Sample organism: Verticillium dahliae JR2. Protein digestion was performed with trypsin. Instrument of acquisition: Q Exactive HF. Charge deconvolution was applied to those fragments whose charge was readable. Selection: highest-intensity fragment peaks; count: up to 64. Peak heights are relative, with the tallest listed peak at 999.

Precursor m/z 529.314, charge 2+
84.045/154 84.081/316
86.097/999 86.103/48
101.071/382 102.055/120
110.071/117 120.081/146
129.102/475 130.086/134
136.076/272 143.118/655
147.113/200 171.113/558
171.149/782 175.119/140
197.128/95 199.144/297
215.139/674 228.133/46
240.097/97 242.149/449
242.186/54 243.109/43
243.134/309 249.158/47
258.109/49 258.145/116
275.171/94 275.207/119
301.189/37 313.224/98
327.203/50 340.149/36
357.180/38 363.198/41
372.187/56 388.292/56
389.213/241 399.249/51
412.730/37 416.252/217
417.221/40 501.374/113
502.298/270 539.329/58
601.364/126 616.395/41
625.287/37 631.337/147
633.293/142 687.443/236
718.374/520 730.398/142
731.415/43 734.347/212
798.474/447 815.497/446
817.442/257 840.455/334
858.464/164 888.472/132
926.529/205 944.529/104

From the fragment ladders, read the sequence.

Converting the precursor at m/z 529.314 (2+) to neutral mass gives 1056.613 Da.

y series, C-terminal residue first, counted from water plus a proton (19.018):
y1 147.113: +128.095 = K
y2 275.207: +128.094 = K
y3 388.292: +113.085 = L/I
y4 501.374: +113.082 = L/I
y5 616.395: +115.021 = D
y6 687.443: +71.048 = A
y7 815.497: +128.054 = Q
y8 944.529: +129.032 = E
Between the last y ion and the whole peptide (MH+): 113.09 = L/I

LEQADILKK is the matched peptide, and its calculated mass is 1056.618 Da. Telling L from I takes more than these masses.

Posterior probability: 99%
Peak assignments: [(84.045, "immonium E-H2O"), (84.081, "immonium K-NH3"), (86.097, "immonium L/I"), (101.071, "immonium Q"), (102.055, "immonium E"), (129.102, "y1-H2O"), (130.086, "y1-NH3"), (147.113, "y1"), (215.139, "a2"), (243.134, "b2"), (275.207, "y2"), (388.292, "y3"), (399.249, "y7-H2O(2+)"), (501.374, "y4"), (616.395, "y5"), (687.443, "y6"), (798.474, "y7-NH3"), (815.497, "y7"), (926.529, "y8-H2O"), (944.529, "y8")]